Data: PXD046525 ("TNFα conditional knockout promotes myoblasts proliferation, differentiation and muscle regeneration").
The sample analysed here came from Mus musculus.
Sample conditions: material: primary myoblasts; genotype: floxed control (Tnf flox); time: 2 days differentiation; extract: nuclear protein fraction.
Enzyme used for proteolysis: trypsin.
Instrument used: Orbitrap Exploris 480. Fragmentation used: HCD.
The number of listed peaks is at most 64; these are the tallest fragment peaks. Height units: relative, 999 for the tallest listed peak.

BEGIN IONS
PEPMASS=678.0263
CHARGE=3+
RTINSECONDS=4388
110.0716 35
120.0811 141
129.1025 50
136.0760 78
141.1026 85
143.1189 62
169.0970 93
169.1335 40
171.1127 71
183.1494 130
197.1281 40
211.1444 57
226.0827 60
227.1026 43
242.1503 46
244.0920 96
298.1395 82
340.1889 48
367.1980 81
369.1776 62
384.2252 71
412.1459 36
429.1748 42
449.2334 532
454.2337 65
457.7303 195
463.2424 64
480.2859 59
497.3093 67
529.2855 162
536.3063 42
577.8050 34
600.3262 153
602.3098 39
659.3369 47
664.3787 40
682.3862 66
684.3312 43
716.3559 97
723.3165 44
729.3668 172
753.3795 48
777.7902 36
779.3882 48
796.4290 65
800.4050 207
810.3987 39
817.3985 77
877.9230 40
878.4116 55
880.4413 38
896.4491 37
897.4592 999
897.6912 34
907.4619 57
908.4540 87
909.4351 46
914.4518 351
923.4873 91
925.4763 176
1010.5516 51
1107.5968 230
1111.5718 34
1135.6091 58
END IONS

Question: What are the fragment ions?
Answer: 529.29 y4 | 600.33 y5 +A | 729.37 y6 +E | 800.41 y7 +A | 897.46 y8 +P | 449.23 y8(2+) | 1010.55 y9 +L | 1107.60 y10 +P | 242.15 b2 +QL | 384.23 b4 +AA | 497.31 b5 +L | 682.39 b7 +GQ | 796.43 b8 +N | 925.48 b9 +E | 1135.61 b11 +PL | 367.20 b4-NH3 | 480.29 b5-NH3 | 664.38 b7-H2O | 907.46 b9-H2O | 908.45 b9-NH3 | 141.10 int(PA-CO) | 143.12 int(LG-CO) | 169.10 int(PA) | 171.11 int(LG) | 183.15 int(PL-CO) | 211.14 int(PL) | 226.08 int(NE-H2O) | 227.10 int(EP) | 244.09 int(NE) | 298.14 int(PAE) | 340.19 int(EPL) | 369.18 int(PAEA) | 429.17 int(GQNE) | 454.23 int(NEPL)

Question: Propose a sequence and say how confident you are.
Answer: QLAALGQNEPLPAEAPWAR (confident)

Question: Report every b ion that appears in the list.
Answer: b2, b4, b5, b7, b8, b9 and b11.

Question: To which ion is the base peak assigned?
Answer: That peak, m/z 897.4592, is y8: the last 8 residues (PAEAPWAR), charge 1+.

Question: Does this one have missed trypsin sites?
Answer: The peptide contains none.

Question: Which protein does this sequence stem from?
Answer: Rho guanine nucleotide exchange factor 2 (Arhgef2, Q60875), residues 858 to 876.